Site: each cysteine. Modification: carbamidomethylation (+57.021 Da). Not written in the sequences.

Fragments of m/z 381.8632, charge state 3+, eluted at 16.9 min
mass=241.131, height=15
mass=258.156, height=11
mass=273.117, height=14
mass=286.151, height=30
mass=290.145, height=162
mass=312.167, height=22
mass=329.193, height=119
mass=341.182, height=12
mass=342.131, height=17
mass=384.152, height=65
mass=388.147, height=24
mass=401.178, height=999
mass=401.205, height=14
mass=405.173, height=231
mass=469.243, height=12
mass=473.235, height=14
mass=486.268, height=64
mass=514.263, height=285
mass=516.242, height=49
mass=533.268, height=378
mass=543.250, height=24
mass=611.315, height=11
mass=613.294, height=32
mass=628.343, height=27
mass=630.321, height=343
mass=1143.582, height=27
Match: REDLPKN(deam)DR
Reliability: confident
Modifications: deamidation on N7 | Theoretical neutral mass: 1142.5680 Da | Precursor mass error: -0.2 ppm | Share of listed intensity explained: 91% | Stretches of unproven order: R1-E2, D8-R9
Matched peaks:
290.145 → y2
405.173 → y3
533.268 → y4
630.321 → y5
286.151 → b2
401.178 → b3
514.263 → b4
611.315 → b5
273.117 → y2-NH3
388.147 → y3-NH3
516.242 → y4-NH3
613.294 → y5-NH3
384.152 → b3-NH3
258.156 → a2
486.268 → a4
1143.582 → precursor
341.182 → internal PKN(deam)

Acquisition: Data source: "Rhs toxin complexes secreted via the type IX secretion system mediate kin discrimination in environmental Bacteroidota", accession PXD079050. The sample derives from Chryseobacterium nematophagum. Recorded for this sample: material: culture supernatant (secreted proteins); genotype: wild type; time: overnight culture; extract: TCA precipitation. The peptides come from proteins digested with trypsin. These spectra were measured on timsTOF HT.